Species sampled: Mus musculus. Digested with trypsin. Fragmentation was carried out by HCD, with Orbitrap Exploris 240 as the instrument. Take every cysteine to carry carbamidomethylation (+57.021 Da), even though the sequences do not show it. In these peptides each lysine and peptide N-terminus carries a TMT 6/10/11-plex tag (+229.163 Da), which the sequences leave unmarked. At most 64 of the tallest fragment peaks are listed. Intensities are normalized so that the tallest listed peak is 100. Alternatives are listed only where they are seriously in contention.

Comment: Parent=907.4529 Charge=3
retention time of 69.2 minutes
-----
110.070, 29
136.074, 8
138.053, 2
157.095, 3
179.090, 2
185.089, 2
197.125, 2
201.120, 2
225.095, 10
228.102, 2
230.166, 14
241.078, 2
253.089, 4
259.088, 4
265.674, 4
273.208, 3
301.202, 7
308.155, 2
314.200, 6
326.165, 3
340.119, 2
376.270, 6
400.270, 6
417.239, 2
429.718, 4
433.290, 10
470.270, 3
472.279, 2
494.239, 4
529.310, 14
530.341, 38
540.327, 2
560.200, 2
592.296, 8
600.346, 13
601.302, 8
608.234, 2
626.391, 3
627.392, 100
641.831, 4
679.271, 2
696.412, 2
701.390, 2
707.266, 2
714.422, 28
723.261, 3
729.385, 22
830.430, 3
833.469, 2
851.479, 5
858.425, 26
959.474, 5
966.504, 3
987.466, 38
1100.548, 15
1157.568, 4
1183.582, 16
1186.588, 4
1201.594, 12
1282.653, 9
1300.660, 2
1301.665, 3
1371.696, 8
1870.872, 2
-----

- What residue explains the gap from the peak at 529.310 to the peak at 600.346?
  The gap equals 71.036 and corresponds to alanine (A), which has a residue mass of 71.037.

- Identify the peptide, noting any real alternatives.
  AVEAEEELTVAYGYDHSPPGK (prob. 0.99)

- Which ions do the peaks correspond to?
  110.070 immonium H, 136.074 immonium Y, 157.095 SP-CO internal, 185.089 SP internal, 201.120 TV internal, 225.095 HS internal, 230.166 intact tag, 241.078 EE-H2O internal, 253.089 DH internal, 259.088 EE internal, 265.674 y3++, 273.208 a1+, 301.202 b1+, 314.200 y4++, 340.119 DHS internal, 376.270 y1+, 400.270 b2+, 417.239 y6-H2O++, 433.290 y2+, 529.310 b3+, 530.341 y3+, 600.346 b4+, 627.392 y4+, 696.412 y5-H2O+, 701.390 a5+, 714.422 y5+, 729.385 b5+, 830.430 a6+, 833.469 y6-H2O+, 851.479 y6+, 858.425 b6+, 959.474 a7+, 966.504 y7+, 987.466 b7+, 1100.548 b8+, 1183.582 b9-H2O+, 1186.588 y9+, 1201.594 b9+, 1282.653 b10-H2O+, 1300.660 b10+, 1301.665 b10+ isotope, 1371.696 b11+

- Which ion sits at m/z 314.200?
  At m/z 314.200: y4++, corresponding to the last 4 residues (PPGK), charge 2+.

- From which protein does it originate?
  Histone-lysine N-methyltransferase SETD7 (Setd7, Q8VHL1), residues 324 to 344.

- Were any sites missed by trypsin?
  No missed sites.